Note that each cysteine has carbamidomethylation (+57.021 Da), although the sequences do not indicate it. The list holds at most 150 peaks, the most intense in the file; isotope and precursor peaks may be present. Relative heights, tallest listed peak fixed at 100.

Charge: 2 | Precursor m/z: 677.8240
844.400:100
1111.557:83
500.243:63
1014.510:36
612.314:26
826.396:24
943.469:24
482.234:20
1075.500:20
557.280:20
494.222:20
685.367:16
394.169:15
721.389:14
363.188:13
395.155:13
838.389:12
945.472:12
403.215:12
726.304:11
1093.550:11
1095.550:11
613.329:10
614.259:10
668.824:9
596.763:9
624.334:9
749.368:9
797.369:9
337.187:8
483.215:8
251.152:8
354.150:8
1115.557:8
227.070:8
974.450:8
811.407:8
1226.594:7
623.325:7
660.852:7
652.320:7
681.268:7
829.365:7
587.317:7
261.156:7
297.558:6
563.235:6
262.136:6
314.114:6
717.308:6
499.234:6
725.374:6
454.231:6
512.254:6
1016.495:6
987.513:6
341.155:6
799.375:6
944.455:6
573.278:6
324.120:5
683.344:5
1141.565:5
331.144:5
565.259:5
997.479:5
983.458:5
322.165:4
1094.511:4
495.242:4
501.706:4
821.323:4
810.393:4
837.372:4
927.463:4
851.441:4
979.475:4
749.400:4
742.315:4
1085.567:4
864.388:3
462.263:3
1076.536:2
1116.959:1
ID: QDPAVCALHTDK
Est. probability: 99%
Mods: only the fixed ones; Chemical formula: C56H91N17O20S; Cleavages seen: 9 of 11; Observed mass: 1353.633 Da; Residues whose order the peaks leave open: C6-A7, D11-K12
Identified fragments: 262.136 y2, 363.188 y3, 500.243 y4, 613.329 y5, 844.400 y7, 943.469 y8, 1014.510 y9, 1111.557 y10, 1226.594 y11, 742.315 b7, 482.234 y4-H2O, 483.215 y4-NH3, 826.396 y7-H2O, 997.479 y9-NH3, 499.234 y9-NH3²⁺, 1093.550 y10-H2O, 1094.511 y10-NH3, 227.070 b2-NH3, 324.120 b3-NH3, 394.169 b4-H2O, 395.155 b4-NH3, 494.222 b5-NH3, 838.389 b8-NH3, 974.450 b9-H2O, 1075.500 b10-H2O, 668.824 p-H2O²⁺, 251.152 internal LH, 331.144 internal AVC, 612.314 internal PAVCAL

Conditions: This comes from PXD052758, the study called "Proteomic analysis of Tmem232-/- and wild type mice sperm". Sample source (organism): Mus musculus. Experimental condition: material: sperm from caudal epididymis; time: 8 weeks old; multiplexed genotypes: Tmem232 knockout and wild type. Digestion enzyme: trypsin. Instrument of acquisition: timsTOF Pro. The software merged each recognised isotope cluster into one peak at charge 1.